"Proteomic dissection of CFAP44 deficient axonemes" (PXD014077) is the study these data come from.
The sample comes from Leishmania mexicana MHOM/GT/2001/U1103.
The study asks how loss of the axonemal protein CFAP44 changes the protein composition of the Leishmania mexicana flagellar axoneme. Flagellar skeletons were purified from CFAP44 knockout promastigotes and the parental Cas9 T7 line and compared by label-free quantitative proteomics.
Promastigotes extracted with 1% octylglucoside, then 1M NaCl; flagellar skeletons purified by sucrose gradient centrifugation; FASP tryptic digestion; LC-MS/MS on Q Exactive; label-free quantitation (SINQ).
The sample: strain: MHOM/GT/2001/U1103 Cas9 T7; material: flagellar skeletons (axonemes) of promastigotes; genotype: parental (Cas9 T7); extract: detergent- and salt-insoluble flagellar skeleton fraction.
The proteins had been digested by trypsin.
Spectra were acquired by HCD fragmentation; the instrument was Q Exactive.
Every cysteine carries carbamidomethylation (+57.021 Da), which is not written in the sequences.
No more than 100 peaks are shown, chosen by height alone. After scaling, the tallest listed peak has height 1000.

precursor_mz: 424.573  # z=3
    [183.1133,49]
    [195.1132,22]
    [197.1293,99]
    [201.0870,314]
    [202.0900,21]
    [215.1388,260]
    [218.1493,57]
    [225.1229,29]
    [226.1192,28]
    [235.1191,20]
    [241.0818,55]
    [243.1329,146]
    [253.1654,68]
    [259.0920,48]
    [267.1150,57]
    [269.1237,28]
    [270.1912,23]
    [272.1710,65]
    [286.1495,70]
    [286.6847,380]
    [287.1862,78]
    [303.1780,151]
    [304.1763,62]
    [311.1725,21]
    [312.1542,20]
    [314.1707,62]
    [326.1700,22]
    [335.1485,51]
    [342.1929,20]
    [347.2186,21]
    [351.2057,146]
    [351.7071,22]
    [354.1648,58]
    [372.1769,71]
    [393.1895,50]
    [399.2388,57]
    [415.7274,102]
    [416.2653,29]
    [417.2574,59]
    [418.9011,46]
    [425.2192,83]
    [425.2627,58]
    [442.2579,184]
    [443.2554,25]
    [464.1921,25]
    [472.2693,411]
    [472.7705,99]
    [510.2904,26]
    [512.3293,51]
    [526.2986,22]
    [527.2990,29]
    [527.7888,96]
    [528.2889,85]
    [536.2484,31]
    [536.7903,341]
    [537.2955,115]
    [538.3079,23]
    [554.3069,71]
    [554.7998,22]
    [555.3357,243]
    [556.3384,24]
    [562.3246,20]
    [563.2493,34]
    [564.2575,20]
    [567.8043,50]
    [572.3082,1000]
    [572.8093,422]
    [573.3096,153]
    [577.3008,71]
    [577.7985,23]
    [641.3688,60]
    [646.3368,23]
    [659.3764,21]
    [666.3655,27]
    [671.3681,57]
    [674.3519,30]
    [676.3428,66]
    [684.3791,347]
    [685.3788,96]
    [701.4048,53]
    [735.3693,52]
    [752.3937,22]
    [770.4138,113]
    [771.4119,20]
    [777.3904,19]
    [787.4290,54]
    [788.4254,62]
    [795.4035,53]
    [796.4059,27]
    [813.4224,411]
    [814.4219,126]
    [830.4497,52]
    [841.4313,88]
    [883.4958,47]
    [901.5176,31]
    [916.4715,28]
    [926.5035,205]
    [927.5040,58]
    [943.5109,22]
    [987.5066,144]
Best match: KAELEELRQR
Est. probability: 0.99
Chemical formula: C53H94N18O18
Intensity explained: 64%
Cleavages seen: 7 of 9
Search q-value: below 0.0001
Species: Leishmania mexicana
Neutral mass: 1270.697 Da
Order not shown by the fragments: L7-R8, Q9-R10
Ions assigned:
- y2 +QR, 303.1780
- y4(2+) +LR, 286.6847
- y5 +E, 701.4048
- y5(2+), 351.2057
- y6 +E, 830.4497
- y6(2+), 415.7274
- y7(2+) +L, 472.2693
- y8(2+) +E, 536.7903
- y9(2+) +A, 572.3082
- y2-17, 286.1495
- y4-17, 555.3357
- y5-17, 684.3791
- y7-17, 926.5035
- y8-18(2+), 527.7888
- b2-17, 183.1133
- b3-18, 311.1725
- b3-17, 312.1542
- prec-17(3+), 418.9011
- internal AE, 201.0870
- internal EL-28, 215.1388
- internal EL-18, 225.1229
- internal EE-18, 241.0818
- internal EL, 243.1329
- internal EE, 259.0920
- internal LR, 270.1912
- internal AEL, 314.1707
- internal ELE-18, 354.1648
- internal ELE, 372.1769
- internal AE M+1, 202.0900
- y4(2+) M+1, 287.1862
- y5(2+) M+1, 351.7071
- y7(2+) M+1, 472.7705
- y8-18(2+) M+1, 528.2889
- y8(2+) M+1, 537.2955
- y4-17 M+1, 556.3384
- y9(2+) M+1, 572.8093
- y9(2+) M+2, 573.3096
- y5-17 M+1, 685.3788
- y7-17 M+1, 927.5040